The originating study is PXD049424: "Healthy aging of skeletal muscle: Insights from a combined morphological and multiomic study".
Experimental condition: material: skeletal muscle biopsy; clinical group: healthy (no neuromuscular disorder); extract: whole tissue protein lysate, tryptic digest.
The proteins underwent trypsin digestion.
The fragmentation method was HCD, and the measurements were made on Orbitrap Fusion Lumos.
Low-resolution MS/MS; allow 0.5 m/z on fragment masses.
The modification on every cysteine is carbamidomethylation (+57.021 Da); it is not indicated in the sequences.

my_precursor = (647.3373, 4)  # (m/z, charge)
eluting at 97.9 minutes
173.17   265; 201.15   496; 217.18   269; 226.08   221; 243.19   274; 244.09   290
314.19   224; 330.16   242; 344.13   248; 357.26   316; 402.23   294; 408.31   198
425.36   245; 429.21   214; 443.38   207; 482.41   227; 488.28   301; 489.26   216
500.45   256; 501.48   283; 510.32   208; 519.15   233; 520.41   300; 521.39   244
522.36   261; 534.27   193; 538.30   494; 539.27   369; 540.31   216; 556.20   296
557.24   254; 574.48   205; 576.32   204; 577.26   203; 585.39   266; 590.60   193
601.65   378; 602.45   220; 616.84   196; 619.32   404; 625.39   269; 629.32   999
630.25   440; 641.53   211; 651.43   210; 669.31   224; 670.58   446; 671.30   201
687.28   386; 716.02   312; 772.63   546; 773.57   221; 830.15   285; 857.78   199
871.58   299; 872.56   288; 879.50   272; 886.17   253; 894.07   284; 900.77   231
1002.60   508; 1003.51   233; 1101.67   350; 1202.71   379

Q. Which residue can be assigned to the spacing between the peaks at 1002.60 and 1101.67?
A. The two peaks differ by 99.07; this matches valine (V), residue mass 99.07.

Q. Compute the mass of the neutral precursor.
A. 2585.320 Da [(m/z − 1.00728) × 4].

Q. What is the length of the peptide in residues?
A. Its length is 22 residues.

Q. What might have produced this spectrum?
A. QNLSIMIQDLDITVMVFHHFGK
How sure: 99%

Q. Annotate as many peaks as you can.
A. 772.63 is y(13)++ or y(6), 1002.60 is y(8), 538.30 is b(5)-H2O, 687.28 is b(6), 1202.71 is y(10), 1101.67 is y(9), 716.02 is y(12)++, 488.28 is y(4), 871.58 is y(7), 556.20 is b(5), 830.15 is y(14)++, 894.07 is y(15)++, 243.19 is b(2), 625.39 is y(5), 425.36 is b(4)-H2O, 1003.51 is y(8) isotope, 226.08 is b(2)-NH3, 443.38 is b(4)